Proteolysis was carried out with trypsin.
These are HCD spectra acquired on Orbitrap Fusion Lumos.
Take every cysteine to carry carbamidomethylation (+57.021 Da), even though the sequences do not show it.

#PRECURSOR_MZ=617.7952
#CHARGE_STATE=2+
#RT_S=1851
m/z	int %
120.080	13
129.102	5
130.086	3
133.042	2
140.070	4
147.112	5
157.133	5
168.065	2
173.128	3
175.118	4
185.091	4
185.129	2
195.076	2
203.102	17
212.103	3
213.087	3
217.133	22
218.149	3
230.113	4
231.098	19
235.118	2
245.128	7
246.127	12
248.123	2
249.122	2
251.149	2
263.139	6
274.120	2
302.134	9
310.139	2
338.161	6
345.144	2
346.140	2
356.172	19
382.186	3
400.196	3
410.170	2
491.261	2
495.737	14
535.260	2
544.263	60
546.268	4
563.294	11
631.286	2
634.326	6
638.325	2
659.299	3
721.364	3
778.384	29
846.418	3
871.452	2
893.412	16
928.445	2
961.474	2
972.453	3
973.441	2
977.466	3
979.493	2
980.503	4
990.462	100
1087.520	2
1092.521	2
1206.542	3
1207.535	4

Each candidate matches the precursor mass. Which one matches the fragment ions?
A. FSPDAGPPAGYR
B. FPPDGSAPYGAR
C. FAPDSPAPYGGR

B - FPPDGSAPYGAR. Per candidate, the matched b and y ions number 4 for A, 11 for B and 3 for C.

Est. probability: 99%
Labelled peaks: 120.080 is imm. F | 175.118 is y1 | 185.091 is int. PD-CO | 213.087 is int. PD | 217.133 is a2 | 245.128 is b2 | 310.139 is int. PPD | 495.737 is y10++ | 535.260 is y11-H2O++ | 544.263 is y11++ | 546.268 is y5-NH3 | 563.294 is y5 | 634.326 is y6 | 721.364 is y7 | 778.384 is y8 | 893.412 is y9 | 972.453 is y10-H2O | 973.441 is y10-NH3 | 990.462 is y10 | 1087.520 is y11